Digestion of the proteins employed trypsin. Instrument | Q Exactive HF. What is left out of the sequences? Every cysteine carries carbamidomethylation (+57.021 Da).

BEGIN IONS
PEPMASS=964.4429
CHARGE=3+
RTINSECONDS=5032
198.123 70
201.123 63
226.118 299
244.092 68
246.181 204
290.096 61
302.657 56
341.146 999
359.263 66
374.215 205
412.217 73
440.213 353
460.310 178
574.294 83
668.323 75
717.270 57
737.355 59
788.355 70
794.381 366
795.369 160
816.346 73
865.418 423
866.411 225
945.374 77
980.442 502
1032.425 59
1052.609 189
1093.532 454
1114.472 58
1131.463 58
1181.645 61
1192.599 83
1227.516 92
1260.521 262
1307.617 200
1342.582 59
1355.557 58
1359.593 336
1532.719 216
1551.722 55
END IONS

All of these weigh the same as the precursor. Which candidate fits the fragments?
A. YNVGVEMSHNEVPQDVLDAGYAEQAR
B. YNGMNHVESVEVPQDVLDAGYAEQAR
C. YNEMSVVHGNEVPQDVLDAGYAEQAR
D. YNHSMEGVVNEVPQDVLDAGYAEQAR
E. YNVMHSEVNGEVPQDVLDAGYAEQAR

Chosen: B (YNGMNHVESVEVPQDVLDAGYAEQAR). b and y ions matched in the spectrum: 12 for A, 16 for B, 12 for C, 12 for D and 12 for E.

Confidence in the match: very high, 99%
Interpreted peaks: 374.22 (y3 +QAR), 574.29 (y5 +AE), 737.36 (y6 +Y), 794.38 (y7 +G), 865.42 (y8 +A), 980.44 (y9 +D), 1093.53 (y10 +L), 1192.60 (y11 +V), 1307.62 (y12 +D), 1532.72 (y14 +PQ), 717.27 (b6), 816.35 (b7 +V), 945.37 (b8 +E), 1032.43 (b9 +S), 1260.52 (b11 +VE), 1359.59 (b12 +V), 1114.47 (b10-NH3), 1342.58 (b12-NH3), 788.36 (a7), 198.12 (int(PQ-CO)), 226.12 (int(PQ)), 244.09 (int(QD)), 341.15 (int(PQD)), 440.21 (int(VPQD)), 668.32 (int(PQDVLD))
Looks chimeric with: LSSDSAWEHDVQITLVK, charge 2, m/z 964.49; its peaks: 201.12 (b2), 246.18 (y2), 359.26 (y3), 460.31 (y4), 1052.61 (y9), 1181.65 (y10)